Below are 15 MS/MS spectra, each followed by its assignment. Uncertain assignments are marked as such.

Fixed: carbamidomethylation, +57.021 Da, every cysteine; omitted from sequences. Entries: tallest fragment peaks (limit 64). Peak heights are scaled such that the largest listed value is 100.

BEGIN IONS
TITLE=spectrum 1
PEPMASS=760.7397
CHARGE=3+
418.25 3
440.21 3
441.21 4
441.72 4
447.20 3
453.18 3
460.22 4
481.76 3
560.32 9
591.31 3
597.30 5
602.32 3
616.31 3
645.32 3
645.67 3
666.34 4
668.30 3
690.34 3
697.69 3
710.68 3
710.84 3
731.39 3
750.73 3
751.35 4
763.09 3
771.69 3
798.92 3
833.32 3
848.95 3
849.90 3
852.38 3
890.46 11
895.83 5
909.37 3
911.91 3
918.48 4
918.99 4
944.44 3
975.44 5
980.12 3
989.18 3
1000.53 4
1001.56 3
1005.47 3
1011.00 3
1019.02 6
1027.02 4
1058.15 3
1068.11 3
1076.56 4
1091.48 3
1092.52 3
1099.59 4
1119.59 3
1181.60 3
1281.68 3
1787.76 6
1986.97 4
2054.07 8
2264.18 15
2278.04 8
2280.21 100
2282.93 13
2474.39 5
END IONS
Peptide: KVTDQISDIVYKDDLTWLK (90%)
Interpreted peaks:
2280.21: prec
890.46: y7
1027.02: y17^2+
1000.53: b9
1076.56: y18^2+
918.99: y15^2+
1099.59: b10
1181.60: y9
591.31: y9^2+
1011.00: b17^2+

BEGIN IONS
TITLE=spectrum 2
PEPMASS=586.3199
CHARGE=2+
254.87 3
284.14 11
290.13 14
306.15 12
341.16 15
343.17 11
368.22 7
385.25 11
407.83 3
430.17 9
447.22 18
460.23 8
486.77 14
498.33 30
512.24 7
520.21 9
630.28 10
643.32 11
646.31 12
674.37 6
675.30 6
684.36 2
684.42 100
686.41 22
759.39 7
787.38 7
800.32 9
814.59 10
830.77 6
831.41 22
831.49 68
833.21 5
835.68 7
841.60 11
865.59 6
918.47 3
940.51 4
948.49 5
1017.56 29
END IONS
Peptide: GPWFWIPLR (99%)
Interpreted peaks:
684.42: y5
831.49: y6
498.33: y4
1017.56: y7
341.16: b3
385.25: y3
787.38: b6
759.39: a6
368.22: y3-NH3

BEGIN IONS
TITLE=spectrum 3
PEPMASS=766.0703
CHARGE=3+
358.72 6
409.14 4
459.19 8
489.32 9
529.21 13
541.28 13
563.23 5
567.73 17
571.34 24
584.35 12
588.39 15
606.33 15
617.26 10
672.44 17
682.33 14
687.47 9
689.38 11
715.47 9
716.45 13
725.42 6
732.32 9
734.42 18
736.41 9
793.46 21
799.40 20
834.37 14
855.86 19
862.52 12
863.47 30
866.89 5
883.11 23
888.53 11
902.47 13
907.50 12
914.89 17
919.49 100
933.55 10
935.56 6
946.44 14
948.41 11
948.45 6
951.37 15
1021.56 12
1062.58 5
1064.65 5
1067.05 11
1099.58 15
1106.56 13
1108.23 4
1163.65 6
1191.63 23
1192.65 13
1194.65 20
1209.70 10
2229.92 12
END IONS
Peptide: KFVVQLFAEEWGQYVDLPK (90%)
Interpreted peaks:
919.49: y8
571.34: y5
1191.63: b10
734.42: y6
682.33: y11^2+
902.47: y8-NH3
862.52: b7
584.35: b5-H2O
1067.05: b18-NH3^2+
689.38: b11^2+
933.55: b8
1163.65: a10
1062.58: b9

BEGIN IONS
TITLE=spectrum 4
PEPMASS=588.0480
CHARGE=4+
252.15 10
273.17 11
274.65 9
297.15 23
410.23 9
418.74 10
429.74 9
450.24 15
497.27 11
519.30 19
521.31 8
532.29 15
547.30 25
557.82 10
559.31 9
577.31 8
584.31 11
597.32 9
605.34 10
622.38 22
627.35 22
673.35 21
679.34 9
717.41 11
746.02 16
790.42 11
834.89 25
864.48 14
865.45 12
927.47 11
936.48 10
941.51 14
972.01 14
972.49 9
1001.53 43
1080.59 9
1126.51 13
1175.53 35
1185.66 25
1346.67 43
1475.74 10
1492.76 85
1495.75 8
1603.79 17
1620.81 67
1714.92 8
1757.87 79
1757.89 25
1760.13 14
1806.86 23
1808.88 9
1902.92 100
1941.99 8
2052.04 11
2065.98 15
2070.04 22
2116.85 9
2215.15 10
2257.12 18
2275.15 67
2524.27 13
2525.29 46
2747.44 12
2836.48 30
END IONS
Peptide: LGLYPHIDANQAEHYGGIPQR (90%)
Interpreted peaks:
1902.92: y17
627.35: y6
746.02: y20^3+
2065.98: y18
790.42: y7
927.47: y8

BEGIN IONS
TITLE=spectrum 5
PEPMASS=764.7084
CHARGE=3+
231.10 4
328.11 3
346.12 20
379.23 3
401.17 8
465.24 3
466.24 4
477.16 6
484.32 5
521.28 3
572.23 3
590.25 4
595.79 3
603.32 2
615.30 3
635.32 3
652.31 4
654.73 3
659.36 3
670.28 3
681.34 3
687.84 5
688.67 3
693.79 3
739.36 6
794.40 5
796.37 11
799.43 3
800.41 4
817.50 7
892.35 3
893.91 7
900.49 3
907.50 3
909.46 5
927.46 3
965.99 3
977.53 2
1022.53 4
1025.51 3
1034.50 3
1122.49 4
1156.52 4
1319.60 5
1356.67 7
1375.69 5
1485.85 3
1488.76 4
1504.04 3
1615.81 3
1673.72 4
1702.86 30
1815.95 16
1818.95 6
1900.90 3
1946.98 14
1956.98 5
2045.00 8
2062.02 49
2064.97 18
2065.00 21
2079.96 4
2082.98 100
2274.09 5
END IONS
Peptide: TEDMISQLHTNLLGSMLTCK (99%)
Interpreted peaks:
2062.02: y18
1702.86: y15
346.12: b3
1815.95: y16
1946.98: y17
796.37: y7
2045.00: y18-NH3
1356.67: y12-H2O
739.36: y6
477.16: b4
909.46: y8
687.84: y12^2+
590.25: b5
1022.53: y9
1156.52: b10
652.31: y5
231.10: b2
572.23: b5-H2O
1615.81: y14
521.28: y4

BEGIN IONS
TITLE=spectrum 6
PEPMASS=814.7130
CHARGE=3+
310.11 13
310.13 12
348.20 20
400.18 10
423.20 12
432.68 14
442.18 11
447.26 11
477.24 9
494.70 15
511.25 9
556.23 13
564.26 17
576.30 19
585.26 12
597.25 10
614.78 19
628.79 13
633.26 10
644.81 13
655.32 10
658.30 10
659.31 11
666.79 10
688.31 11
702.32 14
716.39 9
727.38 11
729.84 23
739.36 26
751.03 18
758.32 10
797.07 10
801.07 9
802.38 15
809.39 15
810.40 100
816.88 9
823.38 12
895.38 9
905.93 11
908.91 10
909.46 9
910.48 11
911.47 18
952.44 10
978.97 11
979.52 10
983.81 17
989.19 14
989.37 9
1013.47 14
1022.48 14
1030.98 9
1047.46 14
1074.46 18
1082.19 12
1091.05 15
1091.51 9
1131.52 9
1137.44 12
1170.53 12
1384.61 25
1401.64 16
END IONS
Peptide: SSPQSEHYASLQSMVAYEVSNK (90%)
Interpreted peaks:
810.40: y7
739.36: y6
1384.61: b13-H2O
576.30: y5
1074.46: b10
1022.48: y9-H2O
1013.47: y18-NH3^2+
585.26: b11-H2O^2+
447.26: y4
658.30: b12^2+
758.32: b14-H2O^2+
400.18: b4
816.88: b15^2+
909.46: y8

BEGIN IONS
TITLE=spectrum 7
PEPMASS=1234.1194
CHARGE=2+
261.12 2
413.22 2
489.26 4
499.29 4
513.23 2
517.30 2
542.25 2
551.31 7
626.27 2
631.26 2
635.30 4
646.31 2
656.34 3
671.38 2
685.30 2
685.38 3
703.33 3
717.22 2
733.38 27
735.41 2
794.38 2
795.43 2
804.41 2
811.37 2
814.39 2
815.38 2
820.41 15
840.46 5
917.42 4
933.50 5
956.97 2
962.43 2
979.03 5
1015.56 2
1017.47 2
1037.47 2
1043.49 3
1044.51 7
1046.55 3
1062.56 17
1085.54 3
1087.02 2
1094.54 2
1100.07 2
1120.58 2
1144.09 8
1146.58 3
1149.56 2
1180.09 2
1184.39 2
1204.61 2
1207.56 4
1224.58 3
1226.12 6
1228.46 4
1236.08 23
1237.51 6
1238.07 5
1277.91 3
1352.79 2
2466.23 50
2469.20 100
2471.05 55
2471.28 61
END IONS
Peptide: TQAVVDQSDVYTQVLSPFVENK (90%)
Interpreted peaks:
733.38: y6
820.41: y7
933.50: y8
489.26: y4
1043.49: b10

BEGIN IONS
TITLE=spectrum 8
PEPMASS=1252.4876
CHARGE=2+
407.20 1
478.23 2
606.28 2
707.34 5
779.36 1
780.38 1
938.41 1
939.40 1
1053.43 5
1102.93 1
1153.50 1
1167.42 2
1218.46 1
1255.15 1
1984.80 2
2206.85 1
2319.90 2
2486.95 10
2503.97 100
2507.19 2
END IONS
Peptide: NADMSEDM(ox)QQDAVDCATQAMEK (45%); else NADM(ox)SEDMQQDAVDCATQAMEK (40%)
Too few site-determining ions to place the modification firmly.
Interpreted peaks (top candidate):
2503.97: prec
707.34: y6
1053.43: y9
478.23: y4
606.28: y5
407.20: y3
938.41: y8

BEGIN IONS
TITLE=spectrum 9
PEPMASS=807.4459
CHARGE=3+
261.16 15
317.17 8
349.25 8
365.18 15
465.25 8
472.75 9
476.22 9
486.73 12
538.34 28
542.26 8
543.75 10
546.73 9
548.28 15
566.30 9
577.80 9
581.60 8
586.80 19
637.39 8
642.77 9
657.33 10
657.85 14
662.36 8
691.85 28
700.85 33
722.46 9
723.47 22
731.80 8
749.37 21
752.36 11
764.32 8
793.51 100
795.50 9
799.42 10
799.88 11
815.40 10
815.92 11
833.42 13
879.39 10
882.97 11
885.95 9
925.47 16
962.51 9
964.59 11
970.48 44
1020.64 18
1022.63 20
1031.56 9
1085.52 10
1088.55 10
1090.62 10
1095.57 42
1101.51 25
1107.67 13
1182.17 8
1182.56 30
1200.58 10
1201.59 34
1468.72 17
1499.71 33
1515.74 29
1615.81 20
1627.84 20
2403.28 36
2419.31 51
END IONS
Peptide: EINHPELHMVLSNLAAILIHR (90%)
Interpreted peaks:
793.51: y7
970.48: b8
700.85: b12^2+
1182.56: b10-H2O
538.34: y4
691.85: b12-H2O^2+
1101.51: b9
749.37: b13-NH3^2+
1627.84: b14
1020.64: y9
261.16: y4-NH3^2+
833.42: b7
1107.67: y10
1200.58: b10
815.40: b7-H2O
1090.62: y10-NH3
657.33: b11^2+
722.46: y6
476.22: b4-H2O
542.26: b9-H2O^2+

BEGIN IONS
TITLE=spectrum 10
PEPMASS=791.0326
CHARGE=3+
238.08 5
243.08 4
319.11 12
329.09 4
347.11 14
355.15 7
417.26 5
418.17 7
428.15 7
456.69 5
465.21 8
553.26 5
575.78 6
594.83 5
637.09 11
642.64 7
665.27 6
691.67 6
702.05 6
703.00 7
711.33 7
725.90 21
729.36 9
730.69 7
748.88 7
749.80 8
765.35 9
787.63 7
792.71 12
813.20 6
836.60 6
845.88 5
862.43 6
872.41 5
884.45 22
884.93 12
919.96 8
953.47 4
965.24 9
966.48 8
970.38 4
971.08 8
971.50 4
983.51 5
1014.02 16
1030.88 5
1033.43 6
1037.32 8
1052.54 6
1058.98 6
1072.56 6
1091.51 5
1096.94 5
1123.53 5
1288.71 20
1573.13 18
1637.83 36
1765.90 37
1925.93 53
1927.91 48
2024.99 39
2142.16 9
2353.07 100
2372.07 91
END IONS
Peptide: EGCVCEADYVLREDKCVLR (90%)
Interpreted peaks:
1925.93: y15
2024.99: y16
1765.90: y14
725.90: y11^2+
347.11: b3
319.11: a3
1033.43: b17-H2O^2+
594.83: y9^2+
329.09: b3-H2O

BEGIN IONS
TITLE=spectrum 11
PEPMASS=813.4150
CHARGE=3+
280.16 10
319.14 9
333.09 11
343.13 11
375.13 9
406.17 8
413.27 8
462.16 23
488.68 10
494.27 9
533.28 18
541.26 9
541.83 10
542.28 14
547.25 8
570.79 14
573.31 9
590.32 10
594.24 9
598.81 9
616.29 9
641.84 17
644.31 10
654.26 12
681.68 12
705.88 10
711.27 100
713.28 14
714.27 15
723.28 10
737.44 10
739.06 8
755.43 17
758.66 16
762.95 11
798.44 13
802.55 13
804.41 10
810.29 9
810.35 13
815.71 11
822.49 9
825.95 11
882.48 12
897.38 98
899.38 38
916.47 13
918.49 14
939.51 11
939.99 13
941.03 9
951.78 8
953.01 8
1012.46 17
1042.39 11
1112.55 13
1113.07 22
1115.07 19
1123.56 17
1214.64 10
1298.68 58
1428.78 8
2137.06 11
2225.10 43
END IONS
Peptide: TLSCVDLKPLSTLISVGCDMTK (90%)
Interpreted peaks:
711.27: y6
897.38: y8
1298.68: b12-NH3
462.16: int SCVD
1123.56: y10
810.35: y7
1112.55: y20^2+
654.26: y5
2137.06: y19
333.09: int GCD
1214.64: b11
705.88: b13-H2O^2+
598.81: b11-H2O^2+
375.13: int CVD
1428.78: b13

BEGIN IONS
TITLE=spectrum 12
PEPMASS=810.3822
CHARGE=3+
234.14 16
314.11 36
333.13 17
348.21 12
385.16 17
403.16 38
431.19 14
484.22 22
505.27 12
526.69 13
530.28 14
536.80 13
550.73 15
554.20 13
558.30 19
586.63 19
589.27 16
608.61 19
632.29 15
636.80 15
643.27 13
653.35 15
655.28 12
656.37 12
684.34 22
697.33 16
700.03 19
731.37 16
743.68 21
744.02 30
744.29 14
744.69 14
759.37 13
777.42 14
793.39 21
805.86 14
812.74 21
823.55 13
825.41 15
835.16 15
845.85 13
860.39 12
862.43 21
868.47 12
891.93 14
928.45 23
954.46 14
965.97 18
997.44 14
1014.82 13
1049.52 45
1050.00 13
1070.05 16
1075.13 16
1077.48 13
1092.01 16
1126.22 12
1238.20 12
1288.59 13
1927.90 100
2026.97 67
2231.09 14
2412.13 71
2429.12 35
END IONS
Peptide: EAMAVFMEHSFKDENQQFLK (90%)
Interpreted peaks:
1927.90: y15
2026.97: y16
1049.52: y17^2+
403.16: b4
314.11: b3-H2O
2429.12: prec
484.22: b5-H2O
385.16: b4-H2O
825.41: y13^2+
777.42: y6

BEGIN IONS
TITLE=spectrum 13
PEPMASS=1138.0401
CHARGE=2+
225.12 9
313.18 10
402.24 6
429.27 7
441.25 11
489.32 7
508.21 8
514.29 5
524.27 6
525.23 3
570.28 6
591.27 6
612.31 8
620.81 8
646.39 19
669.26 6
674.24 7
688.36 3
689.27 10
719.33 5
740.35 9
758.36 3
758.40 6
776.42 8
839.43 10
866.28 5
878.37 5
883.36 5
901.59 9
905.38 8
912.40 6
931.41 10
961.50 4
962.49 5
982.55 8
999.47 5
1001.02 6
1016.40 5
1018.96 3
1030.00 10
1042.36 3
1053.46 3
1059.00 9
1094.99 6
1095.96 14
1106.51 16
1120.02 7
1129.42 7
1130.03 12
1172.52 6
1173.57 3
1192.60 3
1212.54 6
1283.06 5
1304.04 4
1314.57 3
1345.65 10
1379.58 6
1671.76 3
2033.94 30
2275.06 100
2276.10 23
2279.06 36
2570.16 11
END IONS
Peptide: LQAQTSEGDPGTEGEEGTITVR (90%)
Interpreted peaks:
2275.06: prec
2033.94: y20
646.39: y6
441.25: b4
1345.65: y13
313.18: b3
225.12: b2-NH3
740.35: b7-H2O
912.40: b9-H2O
758.40: y7-NH3
961.50: y9
1314.57: b13
1173.57: y11-H2O
758.36: b7

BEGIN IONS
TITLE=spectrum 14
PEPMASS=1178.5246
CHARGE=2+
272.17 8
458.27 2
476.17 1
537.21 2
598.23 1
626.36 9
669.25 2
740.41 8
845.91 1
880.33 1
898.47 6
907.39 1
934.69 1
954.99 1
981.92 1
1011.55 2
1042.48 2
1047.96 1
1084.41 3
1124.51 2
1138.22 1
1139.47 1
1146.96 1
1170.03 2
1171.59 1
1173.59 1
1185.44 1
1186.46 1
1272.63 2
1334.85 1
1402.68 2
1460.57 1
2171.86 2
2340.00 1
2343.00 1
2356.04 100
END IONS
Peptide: VYCNMETGETCISANPASVPR (90%)
Interpreted peaks:
2356.04: prec
626.36: y6
740.41: y7
272.17: y2
898.47: y9
1084.41: b9
1011.55: y10
1272.63: y12
537.21: b4
458.27: y4
1171.59: y11
1185.44: b10
880.33: b7-H2O

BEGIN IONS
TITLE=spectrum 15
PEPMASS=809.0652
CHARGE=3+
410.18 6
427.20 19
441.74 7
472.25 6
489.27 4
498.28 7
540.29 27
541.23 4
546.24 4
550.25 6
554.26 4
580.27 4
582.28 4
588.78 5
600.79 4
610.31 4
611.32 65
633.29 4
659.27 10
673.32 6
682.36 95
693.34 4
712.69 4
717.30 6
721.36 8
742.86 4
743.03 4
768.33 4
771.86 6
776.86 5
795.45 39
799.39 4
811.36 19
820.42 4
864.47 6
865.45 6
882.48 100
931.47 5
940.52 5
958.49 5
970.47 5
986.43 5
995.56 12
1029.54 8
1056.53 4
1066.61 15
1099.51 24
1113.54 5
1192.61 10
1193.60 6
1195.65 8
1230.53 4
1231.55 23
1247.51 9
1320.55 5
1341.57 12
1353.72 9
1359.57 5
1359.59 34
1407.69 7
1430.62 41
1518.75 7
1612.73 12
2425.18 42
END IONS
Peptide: LSFTDHPTAEMEAISLAALHDR (99%)
Interpreted peaks:
882.48: y8
682.36: y6
611.32: y5
2425.18: prec
1430.62: b13
795.45: y7
1359.59: b12
540.29: y4
1099.51: b10
427.20: y3
1066.61: y10
1341.57: b12-H2O
995.56: y9
1612.73: b15-H2O
659.27: int PTAEME
1195.65: y11
441.74: y8^2+
498.28: y9^2+
865.45: y8-NH3
864.47: y8-H2O
410.18: y3-NH3
550.25: b10^2+
931.47: y17^2+
970.47: b9
693.34: y19^3+
1230.53: b11

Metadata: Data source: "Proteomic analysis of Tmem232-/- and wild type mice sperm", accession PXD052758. Taxonomy: Mus musculus. Protein digestion was performed with trypsin. The mass spectrometer was timsTOF Pro. Fragment m/z values are singly charged equivalents where a charge could be assigned, and as recorded otherwise.